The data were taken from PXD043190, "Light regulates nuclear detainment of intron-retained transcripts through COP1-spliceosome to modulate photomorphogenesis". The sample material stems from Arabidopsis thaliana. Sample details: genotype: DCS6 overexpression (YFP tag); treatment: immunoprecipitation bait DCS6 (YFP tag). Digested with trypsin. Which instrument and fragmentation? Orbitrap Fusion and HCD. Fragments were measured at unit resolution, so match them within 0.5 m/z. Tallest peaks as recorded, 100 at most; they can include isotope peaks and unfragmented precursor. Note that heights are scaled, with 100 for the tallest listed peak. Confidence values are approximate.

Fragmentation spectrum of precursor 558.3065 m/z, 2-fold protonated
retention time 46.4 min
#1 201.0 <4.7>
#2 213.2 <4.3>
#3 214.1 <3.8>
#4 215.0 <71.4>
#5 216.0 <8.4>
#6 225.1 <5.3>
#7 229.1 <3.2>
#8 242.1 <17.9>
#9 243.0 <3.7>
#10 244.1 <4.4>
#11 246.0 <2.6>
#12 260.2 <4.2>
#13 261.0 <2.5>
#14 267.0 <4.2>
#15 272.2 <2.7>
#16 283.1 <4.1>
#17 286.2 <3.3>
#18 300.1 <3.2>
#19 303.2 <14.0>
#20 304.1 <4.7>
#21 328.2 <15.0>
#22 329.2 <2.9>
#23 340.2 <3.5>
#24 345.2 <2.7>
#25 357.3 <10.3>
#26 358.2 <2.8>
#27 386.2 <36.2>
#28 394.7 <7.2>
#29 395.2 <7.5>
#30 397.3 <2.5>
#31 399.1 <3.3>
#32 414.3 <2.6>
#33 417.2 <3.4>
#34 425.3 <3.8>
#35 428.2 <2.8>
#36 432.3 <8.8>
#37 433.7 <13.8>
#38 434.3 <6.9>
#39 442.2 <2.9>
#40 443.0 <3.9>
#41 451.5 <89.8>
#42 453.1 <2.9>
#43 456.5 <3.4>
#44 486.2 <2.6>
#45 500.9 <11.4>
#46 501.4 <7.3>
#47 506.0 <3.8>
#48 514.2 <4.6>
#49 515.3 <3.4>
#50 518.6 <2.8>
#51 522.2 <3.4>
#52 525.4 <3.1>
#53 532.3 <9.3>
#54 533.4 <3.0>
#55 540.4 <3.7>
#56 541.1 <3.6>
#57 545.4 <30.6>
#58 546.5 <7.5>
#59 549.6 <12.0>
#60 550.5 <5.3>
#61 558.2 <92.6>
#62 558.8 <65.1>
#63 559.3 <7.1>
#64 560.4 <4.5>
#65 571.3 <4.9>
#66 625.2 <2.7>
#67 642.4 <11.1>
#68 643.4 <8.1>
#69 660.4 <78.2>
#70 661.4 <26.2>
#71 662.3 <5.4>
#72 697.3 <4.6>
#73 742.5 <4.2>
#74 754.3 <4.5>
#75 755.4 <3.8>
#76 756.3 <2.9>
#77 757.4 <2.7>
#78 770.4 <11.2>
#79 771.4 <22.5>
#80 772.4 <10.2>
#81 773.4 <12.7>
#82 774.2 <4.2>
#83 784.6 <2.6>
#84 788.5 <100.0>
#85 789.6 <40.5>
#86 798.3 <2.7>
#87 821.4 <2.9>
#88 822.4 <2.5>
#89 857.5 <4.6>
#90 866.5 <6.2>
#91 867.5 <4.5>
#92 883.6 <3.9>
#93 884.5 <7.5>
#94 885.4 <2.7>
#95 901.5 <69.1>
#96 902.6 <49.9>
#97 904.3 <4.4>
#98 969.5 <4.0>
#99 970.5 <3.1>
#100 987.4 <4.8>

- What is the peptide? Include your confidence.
  DVLQDLERK
Estimated confidence: secure, 99%

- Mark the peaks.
  y2	303.2
y3	432.3
y4	545.4
y5	660.4
y6	788.5
y7	901.5
y7^2	451.5
y8^2	500.9
b2	215.0
b3	328.2
b5	571.3
b8	969.5
y2-NH3	286.2
y3-H2O	414.3
y5-H2O	642.4
y6-H2O	770.4
y6-NH3	771.4
y7-H2O	883.6
y7-NH3	884.5
precursor-H2O^2	549.6
y4 13C	546.5
y5 13C	661.4
y6-NH3 13C	772.4
y6 13C	789.6
y7-NH3 13C	885.4
y7 13C	902.6
b8 13C	970.5

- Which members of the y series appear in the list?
  y2, y3, y4, y5, y6, y7 and y8.

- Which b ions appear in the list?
  b2, b3, b5 and b8.

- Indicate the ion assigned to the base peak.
  What appears at m/z 788.5 is y6, namely the last 6 residues (QDLERK), charge 1+.

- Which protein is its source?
  Helicase ATP-binding domain-containing protein (AXX17_At5g33380, A0A178UJD5), residues 201 to 209; it is shared, with other genes numbering 4.